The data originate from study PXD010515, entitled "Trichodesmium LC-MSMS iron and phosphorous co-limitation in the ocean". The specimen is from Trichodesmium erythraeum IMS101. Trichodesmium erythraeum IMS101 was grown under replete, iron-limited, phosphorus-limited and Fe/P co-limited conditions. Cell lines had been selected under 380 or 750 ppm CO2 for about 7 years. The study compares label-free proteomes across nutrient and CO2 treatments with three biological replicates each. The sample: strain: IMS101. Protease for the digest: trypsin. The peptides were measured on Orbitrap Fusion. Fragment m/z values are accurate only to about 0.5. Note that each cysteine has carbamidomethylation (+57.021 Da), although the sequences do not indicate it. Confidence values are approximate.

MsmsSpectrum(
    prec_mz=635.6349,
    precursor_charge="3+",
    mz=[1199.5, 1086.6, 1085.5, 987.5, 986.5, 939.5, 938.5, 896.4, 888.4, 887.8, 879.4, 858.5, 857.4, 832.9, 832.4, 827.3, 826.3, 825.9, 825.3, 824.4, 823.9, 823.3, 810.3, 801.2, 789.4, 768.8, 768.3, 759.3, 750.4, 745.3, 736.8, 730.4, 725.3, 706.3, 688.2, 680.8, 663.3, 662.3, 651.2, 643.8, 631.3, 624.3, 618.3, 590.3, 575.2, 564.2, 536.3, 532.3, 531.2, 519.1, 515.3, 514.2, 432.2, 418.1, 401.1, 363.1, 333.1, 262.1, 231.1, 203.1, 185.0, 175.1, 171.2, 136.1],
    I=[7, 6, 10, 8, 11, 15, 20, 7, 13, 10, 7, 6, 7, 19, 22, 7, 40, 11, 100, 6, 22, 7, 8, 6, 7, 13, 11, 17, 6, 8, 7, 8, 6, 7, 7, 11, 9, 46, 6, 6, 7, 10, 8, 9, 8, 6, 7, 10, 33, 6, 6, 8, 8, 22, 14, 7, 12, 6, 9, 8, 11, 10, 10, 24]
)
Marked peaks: 175.1 y1 +R; 418.1 y3 +NE; 531.2 y4 +L; 662.3 y5 +M; 825.3 y6 +Y; 938.5 y7 +L; 1085.5 y8 +F; 1199.5 y9 +N; 231.1 b2 +DD; 401.1 b4 +LG; 564.2 b5 +Y; 706.3 b7 +AA; 514.2 y4-17; 203.1 a2; 136.1 Imm-Y; 532.3 y4 13C; 663.3 y5 13C; 939.5 y7 13C; 1086.6 y8 13C
Putative peptide: DDLGYAANFLYMLNER
Match confidence: firm
Also possible: none close
Modified residues: none
Precursor mass error: +2.8 ppm
Share of listed intensity explained: 45%
Cleavages seen: 11 of 15
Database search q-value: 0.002
From protein: Citrate synthase (Tery_1580, Q115G4)
Location: 154-169
Species: Trichodesmium erythraeum
Observed mass: 1903.883 Da
Residues the ladder does not order: L3-G4, N14-E15